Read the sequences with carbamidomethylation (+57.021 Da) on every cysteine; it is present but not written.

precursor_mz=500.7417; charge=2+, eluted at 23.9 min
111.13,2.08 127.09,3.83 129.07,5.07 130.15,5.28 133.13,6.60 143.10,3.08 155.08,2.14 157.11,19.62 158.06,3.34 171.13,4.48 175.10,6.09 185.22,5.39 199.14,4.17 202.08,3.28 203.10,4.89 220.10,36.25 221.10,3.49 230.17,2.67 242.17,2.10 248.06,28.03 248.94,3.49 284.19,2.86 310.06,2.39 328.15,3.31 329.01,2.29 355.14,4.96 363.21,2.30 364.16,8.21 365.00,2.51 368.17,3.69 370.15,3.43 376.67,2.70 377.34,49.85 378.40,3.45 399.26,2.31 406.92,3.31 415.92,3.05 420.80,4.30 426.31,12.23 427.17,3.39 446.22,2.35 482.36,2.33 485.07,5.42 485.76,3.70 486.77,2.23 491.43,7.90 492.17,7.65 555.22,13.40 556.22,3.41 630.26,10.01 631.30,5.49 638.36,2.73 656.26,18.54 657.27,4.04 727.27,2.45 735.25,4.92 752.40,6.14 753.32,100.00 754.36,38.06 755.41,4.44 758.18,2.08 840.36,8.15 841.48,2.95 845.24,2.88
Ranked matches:
#1 CSPTEAAVR[+10.0083] | 0.99
Mods: a heavy SILAC label on R9
Elemental formula: C33[13C]6H67N9[15N]4O15S
Precursor error: +0.5 ppm
Bond coverage: 7 of 8
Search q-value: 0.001
Taxon: Sus scrofa
What each peak is:
- y7+, 753.32
- y7++, 377.34
- y7+ iso1, 754.36
- a2+, 220.10
- b2+, 248.06
- y6+, 656.26
- y5+, 555.22
- y4+, 426.31
- y8+, 840.36
- y3+, 355.14
- y6+ iso1, 657.27
- y5+ iso1, 556.22
- y4+ iso1, 427.17
- y8+ iso1, 841.48
- y2+, 284.19
- y6-H2O+, 638.36
- b4+, 446.22

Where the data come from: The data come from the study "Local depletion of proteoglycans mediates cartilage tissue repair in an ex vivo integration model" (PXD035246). This one is from Sus scrofa domesticus. Conditions of this sample: material: articular cartilage explant; medium: SILAC DMEM with 10% dialyzed FBS, heavy arginine and lysine. The proteins had been digested by trypsin. Spectra from Orbitrap Fusion Lumos, fragmentation method HCD. Fragment masses are of low resolution, good to about 0.5 m/z.